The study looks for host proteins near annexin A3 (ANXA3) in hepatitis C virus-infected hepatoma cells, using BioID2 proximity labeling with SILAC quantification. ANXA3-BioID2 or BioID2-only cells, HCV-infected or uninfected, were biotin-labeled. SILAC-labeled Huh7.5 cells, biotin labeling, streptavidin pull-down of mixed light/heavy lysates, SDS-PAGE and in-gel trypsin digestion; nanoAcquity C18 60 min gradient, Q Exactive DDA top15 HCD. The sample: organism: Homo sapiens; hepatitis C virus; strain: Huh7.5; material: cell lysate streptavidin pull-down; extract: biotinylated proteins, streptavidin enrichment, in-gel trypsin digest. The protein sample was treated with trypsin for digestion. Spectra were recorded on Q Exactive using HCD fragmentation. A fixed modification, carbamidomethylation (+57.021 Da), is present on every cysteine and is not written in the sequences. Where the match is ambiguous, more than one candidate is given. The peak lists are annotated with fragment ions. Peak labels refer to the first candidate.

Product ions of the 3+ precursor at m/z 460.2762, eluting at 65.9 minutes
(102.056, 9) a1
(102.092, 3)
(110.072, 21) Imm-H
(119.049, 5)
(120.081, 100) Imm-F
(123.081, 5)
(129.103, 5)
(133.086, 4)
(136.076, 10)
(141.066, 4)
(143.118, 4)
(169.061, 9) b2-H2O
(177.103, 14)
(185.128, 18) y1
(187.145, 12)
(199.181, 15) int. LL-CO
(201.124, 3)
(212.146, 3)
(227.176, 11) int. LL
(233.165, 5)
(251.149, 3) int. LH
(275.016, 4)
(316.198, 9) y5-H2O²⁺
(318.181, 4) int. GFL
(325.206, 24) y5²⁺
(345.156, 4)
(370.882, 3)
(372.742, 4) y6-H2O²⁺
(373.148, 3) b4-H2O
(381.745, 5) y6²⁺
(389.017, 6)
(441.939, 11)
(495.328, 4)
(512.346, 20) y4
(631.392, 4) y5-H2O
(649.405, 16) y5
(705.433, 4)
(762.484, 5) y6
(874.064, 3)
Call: EGGFLLLHTLLR(+10)
P(correct): 0.70
Alternative assignments: other [0.30]